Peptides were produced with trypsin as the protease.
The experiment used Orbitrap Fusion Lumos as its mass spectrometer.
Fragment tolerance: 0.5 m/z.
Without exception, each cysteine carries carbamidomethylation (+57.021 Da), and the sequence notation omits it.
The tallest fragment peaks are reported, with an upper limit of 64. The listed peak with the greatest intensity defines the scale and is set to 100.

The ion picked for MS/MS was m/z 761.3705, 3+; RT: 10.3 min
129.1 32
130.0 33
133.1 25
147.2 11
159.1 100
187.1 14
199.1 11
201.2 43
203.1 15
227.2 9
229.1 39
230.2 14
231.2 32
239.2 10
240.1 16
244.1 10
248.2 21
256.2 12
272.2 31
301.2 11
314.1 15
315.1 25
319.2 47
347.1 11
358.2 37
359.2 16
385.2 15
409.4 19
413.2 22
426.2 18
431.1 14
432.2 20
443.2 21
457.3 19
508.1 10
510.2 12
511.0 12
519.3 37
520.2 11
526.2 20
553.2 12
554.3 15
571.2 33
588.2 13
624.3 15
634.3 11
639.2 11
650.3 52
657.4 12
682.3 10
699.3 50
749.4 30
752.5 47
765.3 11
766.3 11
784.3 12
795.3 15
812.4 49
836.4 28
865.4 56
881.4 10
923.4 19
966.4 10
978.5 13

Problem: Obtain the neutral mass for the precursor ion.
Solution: 2281.090 Da; that is (m/z − 1.00728) times 3.

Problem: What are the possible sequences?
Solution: KQQGEQICWGGSSSVMSLATK
Estimated confidence: near certain, 99%

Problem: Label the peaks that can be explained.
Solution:
129.1 → y1-H2O or b2^2
130.0 → y1-NH3
147.2 → y1
159.1 → immonium W
229.1 → a2
240.1 → b2-NH3
248.2 → y2
301.2 → y3-H2O
319.2 → y3
385.2 → b3
432.2 → y4
519.3 → y5
520.2 → y5+i
571.2 → b5
650.3 → y6
682.3 → b6-NH3
699.3 → b6
749.4 → y7
795.3 → b7-NH3
812.4 → b7
836.4 → y8
923.4 → y9

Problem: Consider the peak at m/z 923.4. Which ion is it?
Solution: m/z 923.4 is labelled y9, which refers to the last 9 residues (SSVMSLATK), charge 1+.